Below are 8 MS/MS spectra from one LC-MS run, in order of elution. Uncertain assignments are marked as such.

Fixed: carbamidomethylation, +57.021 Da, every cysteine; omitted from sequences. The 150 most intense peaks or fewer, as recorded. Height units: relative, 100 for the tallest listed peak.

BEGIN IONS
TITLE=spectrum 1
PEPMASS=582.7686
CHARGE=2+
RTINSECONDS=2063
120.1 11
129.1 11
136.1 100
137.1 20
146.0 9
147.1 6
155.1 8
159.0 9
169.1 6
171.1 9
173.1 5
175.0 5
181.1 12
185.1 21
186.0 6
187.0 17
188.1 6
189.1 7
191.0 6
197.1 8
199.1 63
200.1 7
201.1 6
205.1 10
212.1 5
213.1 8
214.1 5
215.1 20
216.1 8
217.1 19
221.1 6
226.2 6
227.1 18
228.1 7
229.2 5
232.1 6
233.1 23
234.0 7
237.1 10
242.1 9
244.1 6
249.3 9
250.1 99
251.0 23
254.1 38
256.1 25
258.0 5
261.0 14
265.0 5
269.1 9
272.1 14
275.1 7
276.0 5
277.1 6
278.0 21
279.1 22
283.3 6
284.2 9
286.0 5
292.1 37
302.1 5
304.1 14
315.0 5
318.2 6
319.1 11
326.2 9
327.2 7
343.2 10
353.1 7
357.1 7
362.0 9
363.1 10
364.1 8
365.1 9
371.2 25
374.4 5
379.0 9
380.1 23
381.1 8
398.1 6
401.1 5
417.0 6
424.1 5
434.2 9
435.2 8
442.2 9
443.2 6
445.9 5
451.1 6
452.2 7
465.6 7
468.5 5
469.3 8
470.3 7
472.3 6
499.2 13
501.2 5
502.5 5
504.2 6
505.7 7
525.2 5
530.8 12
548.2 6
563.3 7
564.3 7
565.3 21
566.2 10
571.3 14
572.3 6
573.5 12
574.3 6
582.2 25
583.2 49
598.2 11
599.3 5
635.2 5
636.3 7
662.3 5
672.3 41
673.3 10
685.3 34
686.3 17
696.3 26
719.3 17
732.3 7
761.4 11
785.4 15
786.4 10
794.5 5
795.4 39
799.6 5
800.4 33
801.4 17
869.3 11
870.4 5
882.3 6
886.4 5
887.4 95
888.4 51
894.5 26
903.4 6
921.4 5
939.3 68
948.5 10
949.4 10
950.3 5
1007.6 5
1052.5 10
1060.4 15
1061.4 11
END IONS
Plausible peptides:
1. DYSNSVQWR[+10.0083], probability 75%
Measured neutral mass: 1163.523 Da
Matched peaks: 136.1 is immonium Y, 159.0 is immonium W, 185.1 is y_1, 261.0 is b_2-H2O, 279.1 is b_2, 343.2 is y_5++, 353.1 is y_2-H2O, 371.2 is y_2, 499.2 is y_3, 598.2 is y_4, 599.3 is y_4 isotope, 685.3 is y_5, 686.3 is y_5 isotope, 886.4 is y_7

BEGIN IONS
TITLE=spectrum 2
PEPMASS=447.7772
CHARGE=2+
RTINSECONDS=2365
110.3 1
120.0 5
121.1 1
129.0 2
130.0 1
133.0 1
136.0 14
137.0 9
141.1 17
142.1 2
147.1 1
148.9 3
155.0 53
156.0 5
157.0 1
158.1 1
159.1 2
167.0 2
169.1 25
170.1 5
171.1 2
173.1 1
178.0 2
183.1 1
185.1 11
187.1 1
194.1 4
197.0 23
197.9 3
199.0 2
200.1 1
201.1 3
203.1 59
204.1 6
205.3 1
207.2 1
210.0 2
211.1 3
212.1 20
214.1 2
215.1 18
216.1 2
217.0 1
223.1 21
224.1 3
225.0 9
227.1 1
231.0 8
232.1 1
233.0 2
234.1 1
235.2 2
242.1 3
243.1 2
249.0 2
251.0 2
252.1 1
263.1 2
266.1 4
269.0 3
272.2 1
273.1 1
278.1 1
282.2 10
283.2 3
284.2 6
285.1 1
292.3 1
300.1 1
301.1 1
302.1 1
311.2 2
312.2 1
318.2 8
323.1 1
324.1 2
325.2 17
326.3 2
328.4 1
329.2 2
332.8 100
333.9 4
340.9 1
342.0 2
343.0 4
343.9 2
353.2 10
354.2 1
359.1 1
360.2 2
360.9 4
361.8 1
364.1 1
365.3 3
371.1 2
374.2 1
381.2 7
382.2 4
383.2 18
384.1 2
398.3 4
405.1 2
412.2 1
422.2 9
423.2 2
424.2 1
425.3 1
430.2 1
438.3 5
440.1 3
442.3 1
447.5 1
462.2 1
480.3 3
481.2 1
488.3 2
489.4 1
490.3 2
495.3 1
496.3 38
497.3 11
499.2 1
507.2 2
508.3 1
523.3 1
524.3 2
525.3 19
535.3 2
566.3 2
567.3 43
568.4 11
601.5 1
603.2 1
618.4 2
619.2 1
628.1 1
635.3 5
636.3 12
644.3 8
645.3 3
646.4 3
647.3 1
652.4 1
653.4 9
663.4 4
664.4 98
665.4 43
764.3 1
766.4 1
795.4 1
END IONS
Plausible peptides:
1. VMPAIVVR[+10.0083], probability 99%
Cleavages seen: 6 of 7; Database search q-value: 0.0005; Measured neutral mass: 893.540 Da
Matched peaks: 185.1 is y_1, 203.1 is a_2, 231.0 is b_2, 266.1 is y_2-H2O, 284.2 is y_2, 332.8 is y_6++, 365.3 is y_3-H2O, 381.2 is b_4-H2O, 383.2 is y_3, 384.1 is y_3 isotope, 496.3 is y_4, 497.3 is y_4 isotope, 567.3 is y_5, 568.4 is y_5 isotope, 646.4 is y_6-H2O, 647.3 is y_6-H2O isotope, 664.4 is y_6, 665.4 is y_6 isotope

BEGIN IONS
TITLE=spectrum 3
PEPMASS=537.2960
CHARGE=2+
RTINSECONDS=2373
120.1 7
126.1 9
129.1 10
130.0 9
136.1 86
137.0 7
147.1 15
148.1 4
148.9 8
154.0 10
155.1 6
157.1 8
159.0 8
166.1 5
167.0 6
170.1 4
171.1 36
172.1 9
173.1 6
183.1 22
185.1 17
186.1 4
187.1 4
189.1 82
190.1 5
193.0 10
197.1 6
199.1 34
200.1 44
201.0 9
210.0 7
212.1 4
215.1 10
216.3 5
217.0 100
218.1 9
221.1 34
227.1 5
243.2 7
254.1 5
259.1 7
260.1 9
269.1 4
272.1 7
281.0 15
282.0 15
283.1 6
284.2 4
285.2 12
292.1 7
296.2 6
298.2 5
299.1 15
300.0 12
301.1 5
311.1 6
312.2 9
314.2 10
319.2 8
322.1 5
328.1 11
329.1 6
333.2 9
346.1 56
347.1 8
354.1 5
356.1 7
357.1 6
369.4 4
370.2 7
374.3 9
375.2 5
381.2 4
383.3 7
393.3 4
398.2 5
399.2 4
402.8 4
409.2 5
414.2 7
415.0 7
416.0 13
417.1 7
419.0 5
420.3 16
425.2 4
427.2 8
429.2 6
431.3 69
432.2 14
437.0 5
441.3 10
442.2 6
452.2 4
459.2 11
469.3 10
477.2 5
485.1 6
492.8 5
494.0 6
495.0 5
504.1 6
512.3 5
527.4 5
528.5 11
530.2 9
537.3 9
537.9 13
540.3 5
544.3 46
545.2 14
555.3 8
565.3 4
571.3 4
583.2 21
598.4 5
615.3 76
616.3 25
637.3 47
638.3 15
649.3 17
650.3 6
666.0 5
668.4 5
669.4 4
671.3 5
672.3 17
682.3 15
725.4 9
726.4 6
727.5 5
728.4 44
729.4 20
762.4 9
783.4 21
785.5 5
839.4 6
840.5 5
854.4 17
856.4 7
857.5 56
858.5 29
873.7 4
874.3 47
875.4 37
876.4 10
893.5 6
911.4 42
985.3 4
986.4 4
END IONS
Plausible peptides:
1. SEELAIGNIK, probability 99%
Cleavages seen: 8 of 9; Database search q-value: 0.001; Measured neutral mass: 1072.577 Da; Termini: one end was not made by the enzyme
Matched peaks: 129.1 is y_1-H2O, 147.1 is y_1, 189.1 is a_2, 199.1 is b_2-H2O, 217.0 is b_2, 243.2 is y_2-NH3, 260.1 is y_2, 328.1 is b_3-H2O, 346.1 is b_3, 374.3 is y_3, 414.2 is y_4-NH3, 431.3 is y_4, 432.2 is y_4 isotope, 459.2 is b_4, 512.3 is b_5-H2O, 528.5 is precursor-H2O++, 530.2 is b_5, 544.3 is y_5, 545.2 is y_5 isotope, 598.4 is y_6-NH3, 615.3 is y_6, 616.3 is y_6 isotope, 672.3 is a_7, 682.3 is b_7-H2O, 728.4 is y_7, 729.4 is y_7 isotope, 857.5 is y_8, 858.5 is y_8 isotope

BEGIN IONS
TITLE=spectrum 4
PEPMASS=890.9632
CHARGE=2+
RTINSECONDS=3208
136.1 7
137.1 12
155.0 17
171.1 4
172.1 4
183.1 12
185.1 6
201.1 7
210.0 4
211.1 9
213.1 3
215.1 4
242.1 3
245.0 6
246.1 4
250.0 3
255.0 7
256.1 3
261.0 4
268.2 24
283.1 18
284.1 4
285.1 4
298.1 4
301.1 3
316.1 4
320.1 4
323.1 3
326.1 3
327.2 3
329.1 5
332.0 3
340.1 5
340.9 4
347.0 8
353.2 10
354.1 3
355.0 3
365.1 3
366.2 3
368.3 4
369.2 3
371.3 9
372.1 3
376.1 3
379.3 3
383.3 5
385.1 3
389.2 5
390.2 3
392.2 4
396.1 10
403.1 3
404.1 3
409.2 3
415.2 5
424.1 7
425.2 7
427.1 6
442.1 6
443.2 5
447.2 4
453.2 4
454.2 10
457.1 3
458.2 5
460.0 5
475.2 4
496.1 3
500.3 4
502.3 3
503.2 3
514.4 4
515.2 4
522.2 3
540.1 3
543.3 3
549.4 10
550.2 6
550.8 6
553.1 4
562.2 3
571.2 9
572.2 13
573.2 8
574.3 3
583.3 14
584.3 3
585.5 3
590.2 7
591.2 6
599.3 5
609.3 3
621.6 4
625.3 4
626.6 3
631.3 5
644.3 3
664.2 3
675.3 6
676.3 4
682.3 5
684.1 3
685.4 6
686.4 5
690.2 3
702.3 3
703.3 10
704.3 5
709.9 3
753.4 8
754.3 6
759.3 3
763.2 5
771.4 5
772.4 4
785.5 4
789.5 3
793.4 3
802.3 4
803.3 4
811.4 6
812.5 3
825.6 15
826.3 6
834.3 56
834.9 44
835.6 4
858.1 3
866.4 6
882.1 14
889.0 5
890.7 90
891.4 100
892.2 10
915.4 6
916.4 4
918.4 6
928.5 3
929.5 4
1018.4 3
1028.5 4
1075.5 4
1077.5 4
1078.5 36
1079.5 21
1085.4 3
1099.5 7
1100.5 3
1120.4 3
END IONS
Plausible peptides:
1. IPGQGSYPDIAVEADLK[+8.0142], probability 99%
Cleavages seen: 13 of 16; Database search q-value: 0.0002; Measured neutral mass: 1779.912 Da
Matched peaks: 136.1 is immonium Y, 137.1 is y_1-H2O, 155.0 is y_1, 183.1 is a_2, 211.1 is b_2, 268.2 is y_2, 383.3 is y_3, 396.1 is b_4, 453.2 is b_5, 454.2 is y_4, 522.2 is b_6-H2O, 583.3 is y_5, 584.3 is y_5 isotope, 675.3 is a_7, 682.3 is y_6, 703.3 is b_7, 704.3 is b_7 isotope, 753.4 is y_7, 834.3 is y_16++, 866.4 is y_8, 882.1 is precursor-H2O++, 915.4 is b_9, 916.4 is b_9 isotope, 1028.5 is b_10, 1078.5 is y_10, 1079.5 is y_10 isotope, 1099.5 is b_11, 1100.5 is b_11 isotope

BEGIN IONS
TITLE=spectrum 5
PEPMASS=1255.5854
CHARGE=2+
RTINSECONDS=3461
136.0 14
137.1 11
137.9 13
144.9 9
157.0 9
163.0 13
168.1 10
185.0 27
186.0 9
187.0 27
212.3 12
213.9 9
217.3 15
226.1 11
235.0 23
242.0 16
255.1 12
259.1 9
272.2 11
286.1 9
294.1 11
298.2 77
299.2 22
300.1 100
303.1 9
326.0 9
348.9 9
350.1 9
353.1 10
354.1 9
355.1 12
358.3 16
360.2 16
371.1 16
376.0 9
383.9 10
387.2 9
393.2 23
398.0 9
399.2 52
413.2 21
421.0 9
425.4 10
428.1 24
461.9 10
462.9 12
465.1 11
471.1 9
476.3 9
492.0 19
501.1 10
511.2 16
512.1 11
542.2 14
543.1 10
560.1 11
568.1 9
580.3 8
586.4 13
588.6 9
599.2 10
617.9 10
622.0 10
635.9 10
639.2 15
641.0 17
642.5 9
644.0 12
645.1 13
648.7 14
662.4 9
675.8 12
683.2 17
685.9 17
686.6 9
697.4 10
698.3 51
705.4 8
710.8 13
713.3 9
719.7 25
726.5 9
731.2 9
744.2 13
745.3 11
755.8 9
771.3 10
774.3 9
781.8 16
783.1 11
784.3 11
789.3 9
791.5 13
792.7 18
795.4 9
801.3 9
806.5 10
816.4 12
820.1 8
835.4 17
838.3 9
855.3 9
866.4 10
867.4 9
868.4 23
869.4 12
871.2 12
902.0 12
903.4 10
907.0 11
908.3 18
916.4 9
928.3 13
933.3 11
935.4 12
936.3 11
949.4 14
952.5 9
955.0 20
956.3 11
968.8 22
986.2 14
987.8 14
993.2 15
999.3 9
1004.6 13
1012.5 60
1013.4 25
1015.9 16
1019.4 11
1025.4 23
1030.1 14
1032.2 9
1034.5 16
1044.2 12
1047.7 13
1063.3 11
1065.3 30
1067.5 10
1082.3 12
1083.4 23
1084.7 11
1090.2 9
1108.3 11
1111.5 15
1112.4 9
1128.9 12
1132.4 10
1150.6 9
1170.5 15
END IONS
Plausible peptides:
1. DALVYNDYAGSGNSAGSGLGVEDIR[+10.0083], probability 99%
Cleavages seen: 12 of 24; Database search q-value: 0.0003; Measured neutral mass: 2509.156 Da
Matched peaks: 136.0 is immonium Y, 168.1 is y_1-NH3, 185.0 is y_1, 187.0 is b_2, 272.2 is a_3, 298.2 is y_2, 300.1 is b_3, 399.2 is b_4, 413.2 is y_3, 542.2 is y_4, 698.3 is y_6, 774.3 is b_7-NH3, 868.4 is y_8, 869.4 is y_8 isotope, 1012.5 is y_10, 1013.4 is y_10 isotope, 1025.4 is b_9, 1170.5 is y_12

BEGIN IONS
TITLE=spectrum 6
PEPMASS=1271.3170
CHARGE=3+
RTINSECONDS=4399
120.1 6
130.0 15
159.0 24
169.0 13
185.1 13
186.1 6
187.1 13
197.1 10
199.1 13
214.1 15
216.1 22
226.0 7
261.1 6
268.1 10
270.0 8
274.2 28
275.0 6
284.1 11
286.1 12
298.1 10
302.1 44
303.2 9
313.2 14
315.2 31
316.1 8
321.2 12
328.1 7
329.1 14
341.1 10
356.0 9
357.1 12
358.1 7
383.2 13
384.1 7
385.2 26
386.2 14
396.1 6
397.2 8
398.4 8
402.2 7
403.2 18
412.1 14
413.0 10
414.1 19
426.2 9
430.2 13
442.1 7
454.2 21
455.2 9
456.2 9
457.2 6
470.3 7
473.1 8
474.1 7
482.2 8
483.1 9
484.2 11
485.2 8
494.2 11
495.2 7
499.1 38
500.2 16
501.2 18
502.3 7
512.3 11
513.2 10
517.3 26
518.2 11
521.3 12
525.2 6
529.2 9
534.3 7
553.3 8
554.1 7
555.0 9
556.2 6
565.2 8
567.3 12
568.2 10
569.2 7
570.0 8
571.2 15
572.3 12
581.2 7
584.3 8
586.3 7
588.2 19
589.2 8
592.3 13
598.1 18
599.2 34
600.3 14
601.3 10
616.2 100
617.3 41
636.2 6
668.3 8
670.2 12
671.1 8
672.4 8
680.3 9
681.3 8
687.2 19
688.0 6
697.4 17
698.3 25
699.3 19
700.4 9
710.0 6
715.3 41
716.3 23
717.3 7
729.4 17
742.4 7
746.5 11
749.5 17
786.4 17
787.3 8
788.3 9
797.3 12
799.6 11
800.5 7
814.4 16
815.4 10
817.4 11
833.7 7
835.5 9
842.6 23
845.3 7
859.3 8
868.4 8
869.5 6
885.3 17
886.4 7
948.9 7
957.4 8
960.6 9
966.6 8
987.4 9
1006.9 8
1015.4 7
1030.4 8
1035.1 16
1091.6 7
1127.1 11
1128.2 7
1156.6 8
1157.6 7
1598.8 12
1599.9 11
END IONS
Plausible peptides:
1. DWTNVVVAYEPVWAIGTGLAATPEDAQDIHASIR[+10.0083]K[+8.0142], probability 99%
Cleavages seen: 20 of 34; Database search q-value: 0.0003; Measured neutral mass: 3810.929 Da
Matched peaks: 159.0 is immonium W, 274.2 is a_2, 284.1 is b_2-H2O, 302.1 is b_2, 321.2 is y_2, 403.2 is b_3, 499.1 is b_4-H2O, 500.2 is b_4-H2O isotope, 517.3 is b_4, 518.2 is b_4 isotope, 521.3 is y_4, 588.2 is a_5, 592.3 is y_5, 599.2 is b_5-NH3, 600.3 is b_5-NH3 isotope, 616.2 is b_5, 617.3 is b_5 isotope, 697.4 is b_6-H2O, 698.3 is b_6-NH3, 715.3 is b_6, 716.3 is b_6 isotope, 729.4 is y_6, 749.5 is y_13++, 786.4 is a_7, 814.4 is b_7, 815.4 is b_7 isotope, 835.5 is y_15++, 842.6 is y_7, 868.4 is b_8-NH3, 885.3 is b_8, 886.4 is b_8 isotope, 957.4 is y_8, 1030.4 is b_9-H2O, 1035.1 is y_20++, 1091.6 is y_21++, 1127.1 is y_22++, 1156.6 is y_10, 1157.6 is y_10 isotope, 1598.8 is y_14, 1599.9 is y_14 isotope

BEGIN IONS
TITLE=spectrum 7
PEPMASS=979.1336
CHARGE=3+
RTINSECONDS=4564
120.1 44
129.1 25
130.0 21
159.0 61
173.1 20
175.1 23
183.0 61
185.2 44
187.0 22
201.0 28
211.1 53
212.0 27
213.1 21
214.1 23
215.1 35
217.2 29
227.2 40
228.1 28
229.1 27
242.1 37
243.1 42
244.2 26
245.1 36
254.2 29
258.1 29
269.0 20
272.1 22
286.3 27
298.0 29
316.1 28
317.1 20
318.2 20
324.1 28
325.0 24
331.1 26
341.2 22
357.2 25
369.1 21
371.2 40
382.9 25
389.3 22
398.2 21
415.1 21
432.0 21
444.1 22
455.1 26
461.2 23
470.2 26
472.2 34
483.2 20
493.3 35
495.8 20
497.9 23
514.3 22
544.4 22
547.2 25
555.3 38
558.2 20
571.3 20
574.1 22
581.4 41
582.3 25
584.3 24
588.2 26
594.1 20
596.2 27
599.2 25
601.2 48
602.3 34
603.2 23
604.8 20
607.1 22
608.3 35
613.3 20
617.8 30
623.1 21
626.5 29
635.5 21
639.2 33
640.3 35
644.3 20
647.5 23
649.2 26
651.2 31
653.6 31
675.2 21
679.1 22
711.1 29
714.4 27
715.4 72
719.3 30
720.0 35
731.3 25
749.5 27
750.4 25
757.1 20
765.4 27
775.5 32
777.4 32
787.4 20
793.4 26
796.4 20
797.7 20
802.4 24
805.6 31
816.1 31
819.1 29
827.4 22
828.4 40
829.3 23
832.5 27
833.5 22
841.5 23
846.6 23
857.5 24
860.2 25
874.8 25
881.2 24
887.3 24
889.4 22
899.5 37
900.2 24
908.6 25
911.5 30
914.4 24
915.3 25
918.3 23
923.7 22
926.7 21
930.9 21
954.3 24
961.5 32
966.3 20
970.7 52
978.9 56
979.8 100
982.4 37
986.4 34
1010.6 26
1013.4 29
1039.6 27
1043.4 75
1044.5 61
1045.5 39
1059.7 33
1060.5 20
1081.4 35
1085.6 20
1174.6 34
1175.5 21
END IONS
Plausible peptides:
1. ELLNEYGFDGDNAPIIMGSALCALEGR[+10.0083], probability 99%
Cleavages seen: 16 of 26; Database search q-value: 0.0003; Measured neutral mass: 2934.379 Da
Matched peaks: 120.1 is immonium F, 185.2 is y_1, 215.1 is a_2, 242.1 is y_2, 243.1 is b_2, 371.2 is y_3, 470.2 is b_4, 555.3 is y_5, 571.3 is a_5, 599.2 is b_5, 644.3 is y_12++, 715.4 is y_6, 720.0 is b_13++, 749.5 is y_14++, 828.4 is y_7, 829.3 is y_7 isotope, 899.5 is y_8, 986.4 is y_9, 1043.4 is y_10, 1044.5 is y_10 isotope, 1081.4 is b_9, 1174.6 is y_11, 1175.5 is y_11 isotope

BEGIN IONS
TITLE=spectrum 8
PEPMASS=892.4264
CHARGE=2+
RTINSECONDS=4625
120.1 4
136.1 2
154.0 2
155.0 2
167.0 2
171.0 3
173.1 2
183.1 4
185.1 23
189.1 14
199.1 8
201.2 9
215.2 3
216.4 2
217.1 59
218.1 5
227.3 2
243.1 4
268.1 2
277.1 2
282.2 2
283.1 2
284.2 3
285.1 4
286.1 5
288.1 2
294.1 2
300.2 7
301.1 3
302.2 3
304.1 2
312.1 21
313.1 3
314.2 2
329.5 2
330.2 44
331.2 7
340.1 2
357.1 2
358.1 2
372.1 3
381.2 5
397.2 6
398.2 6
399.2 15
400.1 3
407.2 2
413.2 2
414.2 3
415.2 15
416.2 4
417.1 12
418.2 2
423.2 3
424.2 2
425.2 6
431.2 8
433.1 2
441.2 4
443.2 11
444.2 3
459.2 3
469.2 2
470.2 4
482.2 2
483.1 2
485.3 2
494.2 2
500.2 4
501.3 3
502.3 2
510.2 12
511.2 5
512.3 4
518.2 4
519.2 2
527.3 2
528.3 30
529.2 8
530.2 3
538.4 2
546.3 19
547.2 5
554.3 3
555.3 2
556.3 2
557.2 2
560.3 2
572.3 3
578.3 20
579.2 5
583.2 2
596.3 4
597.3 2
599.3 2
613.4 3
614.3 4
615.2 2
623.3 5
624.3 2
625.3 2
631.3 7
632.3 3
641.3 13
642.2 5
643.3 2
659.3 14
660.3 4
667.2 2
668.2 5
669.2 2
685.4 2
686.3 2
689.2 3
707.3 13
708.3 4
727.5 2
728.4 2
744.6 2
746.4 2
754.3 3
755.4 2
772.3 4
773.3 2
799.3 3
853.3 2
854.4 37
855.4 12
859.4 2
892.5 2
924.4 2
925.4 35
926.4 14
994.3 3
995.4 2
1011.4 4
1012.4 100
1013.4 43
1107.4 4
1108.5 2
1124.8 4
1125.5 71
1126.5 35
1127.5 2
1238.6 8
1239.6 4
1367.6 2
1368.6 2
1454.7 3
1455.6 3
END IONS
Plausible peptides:
1. SELSEILSAFEFMDR[+10.0083], probability 99%
Cleavages seen: 13 of 14; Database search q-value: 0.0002; Measured neutral mass: 1782.838 Da
Matched peaks: 120.1 is immonium F, 185.1 is y_1, 189.1 is a_2, 199.1 is b_2-H2O, 217.1 is b_2, 282.2 is y_2-H2O, 300.2 is y_2, 302.2 is a_3, 312.1 is b_3-H2O, 330.2 is b_3, 399.2 is b_4-H2O, 400.1 is b_4-H2O isotope, 413.2 is y_3-H2O, 414.2 is y_3-NH3, 417.1 is b_4, 418.2 is b_4 isotope, 431.2 is y_3, 518.2 is a_5, 528.3 is b_5-H2O, 529.2 is b_5-H2O isotope, 546.3 is b_5, 547.2 is b_5 isotope, 560.3 is y_4-H2O, 578.3 is y_4, 579.2 is y_4 isotope, 631.3 is a_6, 641.3 is b_6-H2O, 642.2 is b_6-H2O isotope, 659.3 is b_6, 660.3 is b_6 isotope, 707.3 is y_5, 708.3 is y_5 isotope, 772.3 is b_7, 773.3 is b_7 isotope, 854.4 is y_6, 855.4 is y_6 isotope, 859.4 is b_8, 925.4 is y_7, 926.4 is y_7 isotope, 994.3 is y_8-H2O, 1012.4 is y_8, 1013.4 is y_8 isotope, 1107.4 is y_9-H2O, 1125.5 is y_9, 1126.5 is y_9 isotope, 1238.6 is y_10, 1239.6 is y_10 isotope, 1367.6 is y_11, 1368.6 is y_11 isotope, 1454.7 is y_12, 1455.6 is y_12 isotope

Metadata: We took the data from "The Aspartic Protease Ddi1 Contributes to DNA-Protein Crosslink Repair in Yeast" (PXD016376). Taxonomy: Saccharomyces cerevisiae. Recorded for this sample: material: chromatin fraction. Proteins were digested with trypsin. Run on Orbitrap Fusion, fragmented with HCD. Fragment tolerance: 0.5 m/z.